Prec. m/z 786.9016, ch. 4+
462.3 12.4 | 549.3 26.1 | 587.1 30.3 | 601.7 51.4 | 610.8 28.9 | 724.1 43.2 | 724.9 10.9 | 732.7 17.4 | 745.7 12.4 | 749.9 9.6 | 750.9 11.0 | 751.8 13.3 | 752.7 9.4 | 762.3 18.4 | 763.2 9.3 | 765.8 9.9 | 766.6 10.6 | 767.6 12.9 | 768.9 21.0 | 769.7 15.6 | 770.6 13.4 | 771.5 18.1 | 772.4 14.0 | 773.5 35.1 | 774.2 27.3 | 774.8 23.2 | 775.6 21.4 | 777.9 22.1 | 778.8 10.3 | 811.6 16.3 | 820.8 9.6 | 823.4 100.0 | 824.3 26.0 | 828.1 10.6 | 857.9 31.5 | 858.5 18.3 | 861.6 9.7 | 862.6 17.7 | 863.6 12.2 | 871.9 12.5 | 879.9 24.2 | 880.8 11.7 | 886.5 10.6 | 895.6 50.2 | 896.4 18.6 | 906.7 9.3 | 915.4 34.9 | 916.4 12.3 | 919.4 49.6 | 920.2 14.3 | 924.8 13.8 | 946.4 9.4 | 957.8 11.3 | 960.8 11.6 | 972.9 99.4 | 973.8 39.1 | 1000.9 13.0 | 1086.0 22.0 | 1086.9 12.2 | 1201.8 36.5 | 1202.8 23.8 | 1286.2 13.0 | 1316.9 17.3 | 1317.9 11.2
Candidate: RQNVHTNGPVLDDVVLADPEISEAIADEK [highly likely, 90%]
Monoisotopic mass: 3143.5735 Da
Error: +1.2 ppm
Cleavages seen: 8 of 28
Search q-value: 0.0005
Measured neutral mass: 3143.577 Da
Order not shown by the fragments: R1-V14, P19-I21, S22-A24, A26-K29
Annotation: y4 (462.3); y8 (862.6); y11 (1201.8); y11²⁺ (601.7); y14²⁺ (750.9); b14²⁺ (773.5); b15²⁺ (823.4); b16³⁺ (587.1); b17²⁺ (915.4); b18²⁺ (972.9); b24³⁺ (857.9); b13²⁺ or b20³⁺ (724.1); y8+i (863.6); y11+i (1202.8)

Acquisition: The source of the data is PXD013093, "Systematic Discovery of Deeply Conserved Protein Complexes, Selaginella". Derived from Selaginella moellendorffii. Conditions of this sample: run type: fraction series; material: green tissue; extract: native protein extract, size exclusion chromatography; fraction: SEC fraction 23. For digestion, trypsin was used. Run on Orbitrap Fusion Lumos. Fragment tolerance: 0.5 m/z.